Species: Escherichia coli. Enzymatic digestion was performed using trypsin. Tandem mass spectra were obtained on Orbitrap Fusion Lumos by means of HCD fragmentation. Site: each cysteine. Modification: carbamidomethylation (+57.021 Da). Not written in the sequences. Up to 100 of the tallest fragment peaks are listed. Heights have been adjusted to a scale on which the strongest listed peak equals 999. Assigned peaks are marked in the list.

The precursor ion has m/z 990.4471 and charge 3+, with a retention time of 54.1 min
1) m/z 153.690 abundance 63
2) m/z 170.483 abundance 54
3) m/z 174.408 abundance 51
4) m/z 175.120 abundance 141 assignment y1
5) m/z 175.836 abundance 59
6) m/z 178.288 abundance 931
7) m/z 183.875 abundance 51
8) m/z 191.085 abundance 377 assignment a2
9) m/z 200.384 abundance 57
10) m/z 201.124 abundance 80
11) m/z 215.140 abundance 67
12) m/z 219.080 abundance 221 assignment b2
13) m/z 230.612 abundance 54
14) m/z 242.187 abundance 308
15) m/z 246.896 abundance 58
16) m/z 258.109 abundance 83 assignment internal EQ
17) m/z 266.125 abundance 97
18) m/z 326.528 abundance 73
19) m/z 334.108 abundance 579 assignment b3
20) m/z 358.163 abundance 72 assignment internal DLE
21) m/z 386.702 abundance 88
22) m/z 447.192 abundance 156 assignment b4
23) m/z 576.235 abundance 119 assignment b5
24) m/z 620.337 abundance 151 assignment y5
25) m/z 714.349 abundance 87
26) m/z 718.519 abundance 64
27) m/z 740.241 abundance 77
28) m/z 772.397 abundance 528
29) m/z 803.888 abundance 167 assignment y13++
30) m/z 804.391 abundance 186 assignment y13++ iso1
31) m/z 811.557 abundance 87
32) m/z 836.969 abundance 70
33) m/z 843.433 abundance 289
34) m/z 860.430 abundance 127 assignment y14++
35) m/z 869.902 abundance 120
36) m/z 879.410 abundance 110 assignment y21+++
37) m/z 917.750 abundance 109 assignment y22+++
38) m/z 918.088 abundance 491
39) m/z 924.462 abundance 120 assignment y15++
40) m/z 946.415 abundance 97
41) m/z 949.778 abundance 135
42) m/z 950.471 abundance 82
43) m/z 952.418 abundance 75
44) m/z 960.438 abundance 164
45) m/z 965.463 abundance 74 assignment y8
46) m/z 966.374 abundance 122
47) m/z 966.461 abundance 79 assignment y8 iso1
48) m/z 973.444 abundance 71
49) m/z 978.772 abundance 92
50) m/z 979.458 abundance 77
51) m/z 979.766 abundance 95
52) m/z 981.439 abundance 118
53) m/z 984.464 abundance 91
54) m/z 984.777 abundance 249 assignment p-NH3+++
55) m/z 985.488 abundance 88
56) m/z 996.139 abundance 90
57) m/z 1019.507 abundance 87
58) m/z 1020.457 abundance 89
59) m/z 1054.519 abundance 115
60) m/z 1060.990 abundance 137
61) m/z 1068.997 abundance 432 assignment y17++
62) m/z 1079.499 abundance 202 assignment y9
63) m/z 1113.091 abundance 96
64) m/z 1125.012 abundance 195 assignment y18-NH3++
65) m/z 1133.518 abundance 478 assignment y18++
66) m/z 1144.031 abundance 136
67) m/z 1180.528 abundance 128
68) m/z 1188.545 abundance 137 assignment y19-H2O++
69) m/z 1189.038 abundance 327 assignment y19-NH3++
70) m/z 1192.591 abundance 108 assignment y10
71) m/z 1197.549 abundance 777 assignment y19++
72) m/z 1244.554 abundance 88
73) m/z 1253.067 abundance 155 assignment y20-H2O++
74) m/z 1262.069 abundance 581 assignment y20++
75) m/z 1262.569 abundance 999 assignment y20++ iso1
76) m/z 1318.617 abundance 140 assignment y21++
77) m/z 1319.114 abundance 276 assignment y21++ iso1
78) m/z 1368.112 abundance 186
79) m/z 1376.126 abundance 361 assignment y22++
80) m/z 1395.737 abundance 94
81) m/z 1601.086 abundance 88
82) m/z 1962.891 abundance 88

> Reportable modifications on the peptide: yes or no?
Yes. On the peptide: deamidation on N19.

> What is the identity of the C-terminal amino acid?
Arginine (R)

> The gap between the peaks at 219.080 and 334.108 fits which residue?
The step is 115.028; aspartate (D) has residue mass 115.027 and matches it.

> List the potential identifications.
SMDLEQECEQLREELNETN[+0.9840]SETKR
Probability: 0.90
Other candidates: SMDLEQECEQLREELN[+0.9840]ETNSETKR (0.05)
The peaks do not settle the modification site.